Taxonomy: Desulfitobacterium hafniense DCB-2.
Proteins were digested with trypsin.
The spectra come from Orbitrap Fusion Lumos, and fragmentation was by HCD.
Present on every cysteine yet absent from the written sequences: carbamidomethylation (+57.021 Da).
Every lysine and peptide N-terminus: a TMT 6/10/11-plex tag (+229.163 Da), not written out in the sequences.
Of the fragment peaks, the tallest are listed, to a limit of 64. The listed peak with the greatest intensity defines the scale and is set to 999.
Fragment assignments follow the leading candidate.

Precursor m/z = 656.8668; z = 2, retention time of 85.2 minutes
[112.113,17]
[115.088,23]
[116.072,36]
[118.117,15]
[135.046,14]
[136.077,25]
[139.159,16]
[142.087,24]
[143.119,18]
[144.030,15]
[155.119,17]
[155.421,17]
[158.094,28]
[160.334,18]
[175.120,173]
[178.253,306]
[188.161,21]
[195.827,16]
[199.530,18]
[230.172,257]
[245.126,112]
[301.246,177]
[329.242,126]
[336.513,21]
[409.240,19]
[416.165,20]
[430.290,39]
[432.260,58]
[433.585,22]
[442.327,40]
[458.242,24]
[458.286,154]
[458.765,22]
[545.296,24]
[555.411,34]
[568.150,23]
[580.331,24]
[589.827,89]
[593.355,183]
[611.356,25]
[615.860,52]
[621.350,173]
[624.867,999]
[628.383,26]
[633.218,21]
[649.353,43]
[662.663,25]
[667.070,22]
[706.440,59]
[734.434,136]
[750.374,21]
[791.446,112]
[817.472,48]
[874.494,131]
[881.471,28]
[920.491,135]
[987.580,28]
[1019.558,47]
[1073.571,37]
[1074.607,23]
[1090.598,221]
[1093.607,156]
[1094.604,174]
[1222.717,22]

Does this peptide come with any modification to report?
The answer is yes: oxidation on M5.

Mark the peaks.
175.12 = y1, 432.26 = y4, 329.24 = b1, 458.29 = b2, 621.35 = b3, 734.43 = b4, 881.47 = b5, 158.09 = y1-NH3, 245.13 = y2-NH3, 628.38 = y6-CH4SO, 791.45 = y7-CH4SO, 817.47 = b5-CH4SO, 874.49 = b6-CH4SO, 920.49 = b6-H2O, 987.58 = b7-CH4SO, 1074.61 = b8-CH4SO, 301.25 = a1, 430.29 = a2, 593.36 = a3, 706.44 = a4, 624.87 = prec-CH4SO^2+, 136.08 = immonium Y, 230.17 = tag ion

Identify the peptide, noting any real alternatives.
VEYLM[Oxidation]GLSR
Match confidence: very high

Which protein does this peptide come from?
Tryptophan--tRNA ligase (trpS, B8FS34), residues 321 to 329.

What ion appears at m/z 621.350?
Ion b3 is the peak at m/z 621.350: the first 3 residues (VEY), charge 1+.